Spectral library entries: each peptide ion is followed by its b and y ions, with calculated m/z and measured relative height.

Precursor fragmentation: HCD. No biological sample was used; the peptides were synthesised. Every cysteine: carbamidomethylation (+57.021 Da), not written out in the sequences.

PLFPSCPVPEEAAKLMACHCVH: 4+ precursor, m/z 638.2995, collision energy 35
<pre>
156.077,89 "y1+"
211.144,61 "b2+"
255.145,16 "y2+"
356.636,3 "y5++"
358.213,44 "b3+"
415.176,22 "y3+"
455.265,10 "b4+"
542.297,15 "b5+"
551.583,13 "y14+++"
552.235,22 "y4+"
613.783,6 "y10++"
649.302,9 "y11++"
702.328,100 "b6+"
712.265,12 "y5+"
713.823,19 "y12++"
778.344,10 "y13++"
783.302,30 "y6+"
826.871,63 "y14++"
884.444,3 "b16++"
898.449,7 "b8+"
914.343,33 "y7+"
924.931,3 "y16++"
1027.427,24 "y8+"
1155.522,16 "y9+"
1226.559,8 "y10+"
1297.596,7 "y11+"
1426.639,2 "y12+"
</pre>

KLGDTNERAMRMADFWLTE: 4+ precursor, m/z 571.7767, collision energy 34
<pre>
148.060,100 "y1+"
242.186,5 "b2+"
249.108,71 "y2+"
258.145,1 "b5++"
362.192,1 "y3+"
414.235,3 "b4+"
515.282,1 "b5+"
530.589,15 "b14+++"
558.777,1 "b10++"
579.612,19 "b15+++"
636.828,1 "b11++"
641.638,30 "b16+++"
679.333,11 "b17+++"
713.015,2 "b18+++"
795.380,25 "b14++"
828.387,3 "y13++"
868.914,30 "b15++"
961.954,34 "b16++"
1018.496,4 "b17++"
</pre>

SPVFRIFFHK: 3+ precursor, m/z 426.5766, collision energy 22
<pre>
147.113,7 "y1+"
185.092,16 "b2+"
284.160,3 "b3+"
289.658,1 "y4++"
294.169,3 "b5++"
350.711,1 "b6++"
424.245,3 "b7++"
424.250,3 "y6++"
431.229,2 "b4+"
431.240,2 "y3+"
497.779,33 "b8++"
497.785,33 "y7++"
547.319,100 "y8++"
566.309,3 "b9++"
578.309,1 "y4+"
587.330,5 "b5+"
595.845,28 "y9++"
691.393,1 "y5+"
700.414,1 "b6+"
847.494,1 "y6+"
994.551,2 "b8+"
994.562,2 "y7+"
</pre>

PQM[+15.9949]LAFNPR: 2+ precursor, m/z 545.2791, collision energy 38
<pre>
175.119,19 "y1+"
226.119,100 "b2+"
272.172,36 "y2+"
359.206,1 "y6++"
373.154,34 "b3+"
386.215,22 "y3+"
486.238,6 "b4+"
496.753,1 "y8++"
533.283,55 "y4+"
557.275,3 "b5+"
604.320,82 "y5+"
717.404,80 "y6+"
864.440,28 "y7+"
992.498,8 "y8+"
</pre>

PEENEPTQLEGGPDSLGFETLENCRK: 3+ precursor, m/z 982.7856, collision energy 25
<pre>
147.113,10 "y1+"
227.103,34 "b2+"
356.145,36 "b3+"
460.735,18 "y7++"
463.245,11 "y3+"
470.188,17 "b4+"
525.256,11 "y8++"
577.287,36 "y4+"
598.790,18 "y9++"
599.231,63 "b5+"
627.301,55 "y10++"
683.843,14 "y11++"
706.330,35 "y5+"
727.359,54 "y12++"
819.414,33 "y6+"
833.399,28 "y14++"
861.909,25 "y15++"
890.420,100 "y16++"
920.462,36 "y7+"
925.390,30 "b8+"
954.941,72 "y17++"
1011.483,44 "y18++"
1038.474,33 "b9+"
1049.504,35 "y8+"
1126.037,20 "y20++"
1167.516,48 "b10+"
1174.563,27 "y21++"
1196.573,21 "y9+"
1224.538,15 "b11+"
1253.594,62 "y10+"
1281.559,16 "b12+"
1366.678,20 "y11+"
</pre>

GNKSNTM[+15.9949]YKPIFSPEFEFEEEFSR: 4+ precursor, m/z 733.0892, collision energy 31
<pre>
172.072,3 "b2+"
175.119,18 "y1+"
262.151,29 "y2+"
300.167,3 "b3+"
375.166,2 "b7++"
387.199,3 "b4+"
409.219,47 "y3+"
472.211,6 "y7++"
501.242,4 "b5+"
538.262,49 "y4+"
569.271,4 "b10++"
602.289,5 "b6+"
625.814,9 "b11++"
667.305,93 "y5+"
699.348,9 "b12++"
723.315,4 "y11++"
742.864,31 "b13++"
749.325,7 "b7+"
791.390,3 "b14++"
796.347,99 "y6+"
855.911,70 "b15++"
877.397,5 "y21+++"
912.388,9 "b8+"
929.446,16 "b16++"
943.416,100 "y7+"
945.433,14 "y15++"
993.967,25 "b17++"
1040.483,7 "b9+"
1067.501,5 "b18++"
1072.458,30 "y8+"
1219.527,20 "y9+"
1250.620,5 "b11+"
1348.569,5 "y10+"
1397.688,5 "b12+"
1484.720,3 "b13+"
</pre>

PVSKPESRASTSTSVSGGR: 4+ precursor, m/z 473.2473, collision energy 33
<pre>
175.119,5 "y1+"
188.601,5 "y4++"
197.128,8 "b2+"
232.140,2 "y2+"
238.135,2 "y5++"
284.160,6 "b3+"
289.162,21 "y3+"
376.194,100 "y4+"
380.872,1 "b11+++"
409.882,2 "b12+++"
412.255,6 "b4+"
475.262,20 "y5+"
520.280,1 "b10++"
536.276,1 "y16+++"
562.294,18 "y6+"
565.287,1 "y17+++"
570.804,4 "b11++"
614.320,9 "b12++"
626.816,1 "y13++"
663.342,2 "y7+"
664.844,9 "b13++"
691.337,3 "y14++"
708.360,15 "b14++"
739.863,8 "y15++"
750.374,1 "y8+"
</pre>

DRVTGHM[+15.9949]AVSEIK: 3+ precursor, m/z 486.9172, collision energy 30
<pre>
147.113,98 "y1+"
260.197,99 "y2+"
333.670,100 "b6++"
389.239,4 "y3+"
397.210,5 "y7++"
407.187,81 "b7++"
442.706,90 "b8++"
465.739,5 "y8++"
472.251,4 "b4+"
476.271,32 "y4+"
492.240,57 "b9++"
529.273,70 "b5+"
535.756,36 "b10++"
575.340,26 "y5+"
594.308,3 "y11++"
600.277,67 "b11++"
646.377,61 "y6+"
666.332,49 "b6+"
793.412,25 "y7+"
1199.547,4 "b11+"
</pre>